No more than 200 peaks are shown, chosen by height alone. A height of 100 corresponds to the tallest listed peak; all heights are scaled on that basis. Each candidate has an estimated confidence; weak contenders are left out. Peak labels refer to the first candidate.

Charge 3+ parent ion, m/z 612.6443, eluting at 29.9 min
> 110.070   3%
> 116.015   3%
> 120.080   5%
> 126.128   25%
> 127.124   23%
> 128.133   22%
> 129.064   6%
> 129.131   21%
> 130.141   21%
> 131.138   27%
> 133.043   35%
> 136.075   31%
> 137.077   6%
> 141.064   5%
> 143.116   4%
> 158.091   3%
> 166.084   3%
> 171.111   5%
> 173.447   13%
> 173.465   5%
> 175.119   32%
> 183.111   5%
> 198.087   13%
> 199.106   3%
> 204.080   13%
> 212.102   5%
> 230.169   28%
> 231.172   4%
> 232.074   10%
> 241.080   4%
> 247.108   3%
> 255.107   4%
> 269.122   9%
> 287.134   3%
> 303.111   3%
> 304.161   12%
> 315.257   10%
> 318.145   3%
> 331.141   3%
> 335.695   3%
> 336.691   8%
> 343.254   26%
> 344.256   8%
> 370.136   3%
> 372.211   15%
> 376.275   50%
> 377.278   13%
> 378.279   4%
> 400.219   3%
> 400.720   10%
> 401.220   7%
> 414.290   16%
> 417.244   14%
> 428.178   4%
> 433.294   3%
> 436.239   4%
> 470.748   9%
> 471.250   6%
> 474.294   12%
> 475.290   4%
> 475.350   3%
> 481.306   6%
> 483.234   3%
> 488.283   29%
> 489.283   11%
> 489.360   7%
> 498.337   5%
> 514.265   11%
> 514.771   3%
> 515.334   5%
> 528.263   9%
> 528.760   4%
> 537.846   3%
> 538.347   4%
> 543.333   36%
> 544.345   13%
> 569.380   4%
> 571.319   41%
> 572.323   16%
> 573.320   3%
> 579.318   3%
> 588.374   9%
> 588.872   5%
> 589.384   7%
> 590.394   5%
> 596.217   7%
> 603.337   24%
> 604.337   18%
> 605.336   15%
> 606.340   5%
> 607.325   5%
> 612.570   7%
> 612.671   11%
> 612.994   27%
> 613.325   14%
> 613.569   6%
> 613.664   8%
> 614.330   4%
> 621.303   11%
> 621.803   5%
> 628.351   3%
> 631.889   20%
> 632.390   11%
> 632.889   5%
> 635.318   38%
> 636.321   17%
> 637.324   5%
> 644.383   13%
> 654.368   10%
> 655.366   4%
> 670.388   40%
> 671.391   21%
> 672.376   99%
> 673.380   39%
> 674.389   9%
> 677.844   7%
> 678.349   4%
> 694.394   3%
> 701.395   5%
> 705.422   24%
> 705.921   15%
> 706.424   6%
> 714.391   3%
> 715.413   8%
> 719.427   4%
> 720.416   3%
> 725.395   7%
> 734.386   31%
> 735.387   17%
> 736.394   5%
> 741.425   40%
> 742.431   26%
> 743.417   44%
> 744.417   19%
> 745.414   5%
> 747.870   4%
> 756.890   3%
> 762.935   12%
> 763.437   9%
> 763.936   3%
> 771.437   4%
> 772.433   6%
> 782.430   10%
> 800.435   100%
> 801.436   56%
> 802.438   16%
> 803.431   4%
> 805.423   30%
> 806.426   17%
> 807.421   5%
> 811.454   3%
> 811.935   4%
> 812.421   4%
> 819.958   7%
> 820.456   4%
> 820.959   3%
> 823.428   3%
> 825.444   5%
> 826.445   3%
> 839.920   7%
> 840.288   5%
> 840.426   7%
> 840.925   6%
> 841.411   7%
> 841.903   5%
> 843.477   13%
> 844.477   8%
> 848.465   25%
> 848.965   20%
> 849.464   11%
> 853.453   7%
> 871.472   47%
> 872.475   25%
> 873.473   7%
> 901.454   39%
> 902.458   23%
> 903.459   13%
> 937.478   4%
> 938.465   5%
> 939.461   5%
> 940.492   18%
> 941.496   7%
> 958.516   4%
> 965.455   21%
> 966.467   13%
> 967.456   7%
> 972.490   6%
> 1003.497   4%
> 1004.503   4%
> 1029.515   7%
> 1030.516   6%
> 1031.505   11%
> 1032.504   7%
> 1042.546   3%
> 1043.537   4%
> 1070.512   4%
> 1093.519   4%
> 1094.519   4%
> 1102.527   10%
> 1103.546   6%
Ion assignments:
mz,ion
175.119,y_1+
304.161,y_2+
417.244,y_3+
488.283,y_4+
635.318,y_5+
734.386,y_6+
805.423,y_7+
965.455,y_8+
483.234,y_8++
1093.519,y_10+
343.254,b_1+
414.290,b_2+
543.333,b_3+
672.376,b_4+
743.417,b_5+
800.435,b_6+
871.472,b_7+
1031.505,b_8+
158.091,y_1-NH3+
287.134,y_2-NH3+
400.219,y_3-NH3+
571.319,y_5-CH4SO+
670.388,y_6-CH4SO+
741.425,y_7-CH4SO+
901.454,y_8-CH4SO+
972.490,y_9-CH4SO+
1029.515,y_10-CH4SO+
654.368,b_4-H2O+
782.430,b_6-H2O+
853.453,b_7-H2O+
315.257,a_1+
515.334,a_3+
644.383,a_4+
843.477,a_7+
129.064,internal-AG
143.116,internal-AV-CO
171.111,internal-AV
204.080,internal-AC[+57.0215]-CO
232.074,internal-AC[+57.0215]
303.111,internal-AC[+57.0215]A
318.145,internal-AVM[+15.9949]
331.141,internal-C[+57.0215]AV
133.043,imm(C(cam))
230.169,intact tag
126.128,reporter
127.124,reporter
128.133,reporter
129.131,reporter
130.141,reporter
131.138,reporter
231.172,intact tag 13C
344.256,b_1+ 13C
489.283,y_4+ 13C
572.323,y_5-CH4SO+ 13C
636.321,y_5+ 13C
637.324,y_5+ 13C2
655.366,b_4-H2O+ 13C
671.391,y_6-CH4SO+ 13C
673.380,b_4+ 13C
674.389,b_4+ 13C2
735.387,y_6+ 13C
736.394,y_6+ 13C2
742.431,y_7-CH4SO+ 13C
744.417,b_5+ 13C
745.414,b_5+ 13C2
801.436,b_6+ 13C
802.438,b_6+ 13C2
806.426,y_7+ 13C
844.477,a_7+ 13C
872.475,b_7+ 13C
873.473,b_7+ 13C2
902.458,y_8-CH4SO+ 13C
903.459,y_8-CH4SO+ 13C2
966.467,y_8+ 13C
1030.516,y_10-CH4SO+ 13C
1032.504,b_8+ 13C
1094.519,y_10+ 13C
Suggested sequence: [+229.1629]-IAEEAGAC[+57.0215]AVM[+15.9949]ALER (prob. 99%)
Modified residues: a TMT 6/10/11-plex tag on the N-terminus, carbamidomethylation on C8 and oxidation on M11; Molecular formula: C73[13C]4H131N20[15N]O26S2; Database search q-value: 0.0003; Observed mass: 1834.911 Da; Order not fixed by the main ion series: none

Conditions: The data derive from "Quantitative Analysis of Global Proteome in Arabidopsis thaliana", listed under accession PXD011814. Sample organism: Arabidopsis thaliana. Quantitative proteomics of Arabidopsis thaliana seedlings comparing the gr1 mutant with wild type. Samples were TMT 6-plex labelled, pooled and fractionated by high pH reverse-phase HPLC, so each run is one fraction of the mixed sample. Proteins were digested with trypsin. The fragmentation method was HCD, and the measurements were made on Q Exactive.